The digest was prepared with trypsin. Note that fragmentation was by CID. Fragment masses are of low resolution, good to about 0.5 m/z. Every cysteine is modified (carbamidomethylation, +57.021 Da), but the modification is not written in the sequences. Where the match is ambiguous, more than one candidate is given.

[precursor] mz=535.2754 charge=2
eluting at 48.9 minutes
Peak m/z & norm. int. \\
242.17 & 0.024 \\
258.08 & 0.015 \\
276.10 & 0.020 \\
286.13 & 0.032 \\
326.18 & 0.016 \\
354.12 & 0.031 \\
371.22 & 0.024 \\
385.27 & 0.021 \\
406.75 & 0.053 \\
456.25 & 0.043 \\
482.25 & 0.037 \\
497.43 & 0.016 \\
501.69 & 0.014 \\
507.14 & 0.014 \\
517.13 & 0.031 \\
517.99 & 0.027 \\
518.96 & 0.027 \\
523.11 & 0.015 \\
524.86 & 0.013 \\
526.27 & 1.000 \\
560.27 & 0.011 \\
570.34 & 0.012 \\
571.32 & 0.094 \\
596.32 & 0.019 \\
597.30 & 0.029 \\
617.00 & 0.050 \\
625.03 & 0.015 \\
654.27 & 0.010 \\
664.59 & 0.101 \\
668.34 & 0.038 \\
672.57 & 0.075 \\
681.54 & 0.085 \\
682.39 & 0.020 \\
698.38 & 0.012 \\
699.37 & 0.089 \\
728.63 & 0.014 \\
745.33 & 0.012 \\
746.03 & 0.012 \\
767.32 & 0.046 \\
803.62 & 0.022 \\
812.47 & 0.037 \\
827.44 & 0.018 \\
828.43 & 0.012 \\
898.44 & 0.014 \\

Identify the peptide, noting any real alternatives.
* QEIQDAVMK(+8.01) [99%]

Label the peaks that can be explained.
b(3)-NH3 354.12
b(3) 371.22
y(3) 385.27
y(7)²⁺ 406.75
y(4) 456.25
b(4)-NH3 482.25
precursor-H2O²⁺ 526.27
y(5) 571.32
b(5)-NH3 597.30
b(6)-NH3 668.34
y(6) 699.37
b(7)-NH3 767.32
y(7) 812.47

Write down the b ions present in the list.
b3.

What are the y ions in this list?
y3, y4, y5, y6 and y7.

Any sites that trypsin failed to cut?
There are none.

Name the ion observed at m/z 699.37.
That's y(6) at m/z 699.37, in other words the last 6 residues (QDAVMK), charge 1+.